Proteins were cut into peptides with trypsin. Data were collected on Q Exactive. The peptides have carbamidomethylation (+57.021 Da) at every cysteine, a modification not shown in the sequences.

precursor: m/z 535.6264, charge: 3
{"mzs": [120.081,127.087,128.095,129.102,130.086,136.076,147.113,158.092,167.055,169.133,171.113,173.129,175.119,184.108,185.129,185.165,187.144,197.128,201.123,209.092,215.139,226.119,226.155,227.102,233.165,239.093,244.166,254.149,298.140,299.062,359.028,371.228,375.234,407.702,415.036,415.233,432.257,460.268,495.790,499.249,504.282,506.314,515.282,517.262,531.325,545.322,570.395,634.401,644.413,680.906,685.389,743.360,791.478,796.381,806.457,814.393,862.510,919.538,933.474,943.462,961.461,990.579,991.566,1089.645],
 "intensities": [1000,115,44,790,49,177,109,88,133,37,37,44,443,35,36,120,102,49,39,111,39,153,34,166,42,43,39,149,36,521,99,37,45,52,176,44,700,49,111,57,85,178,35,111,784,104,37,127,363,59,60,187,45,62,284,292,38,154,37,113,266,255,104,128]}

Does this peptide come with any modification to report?
Negative.

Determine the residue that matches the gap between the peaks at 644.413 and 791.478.
The gap amounts to 147.065; the matching residue is phenylalanine (F) at residue mass 147.068.

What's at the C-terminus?
R = arginine.

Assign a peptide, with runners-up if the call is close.
KSAETPEAFIVGSIR
Confidence: 99%

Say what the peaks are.
175.12 y1, 375.23 y3, 432.26 y4, 531.33 y5, 644.41 y6, 791.48 y7, 862.51 y8, 991.57 y9, 517.26 b5, 743.36 b7, 814.39 b8, 407.70 b8++, 961.46 b9, 158.09 y1-NH3, 415.23 y4-NH3, 499.25 b5-H2O, 796.38 b8-H2O, 943.46 b9-H2O, 933.47 a9, 173.13 int. SI-CO, 201.12 int. SI, 209.09 int. PE-H2O, 227.10 int. PE, 298.14 int. PEA, 120.08 imm F
Looks chimeric with: DKGTIVALGDKFLAR/3 at m/z 535.31, with 515.28 b5, 634.40 y5, 685.39 b7, 806.46 y7, 919.54 y8, 990.58 y9, 1089.65 y10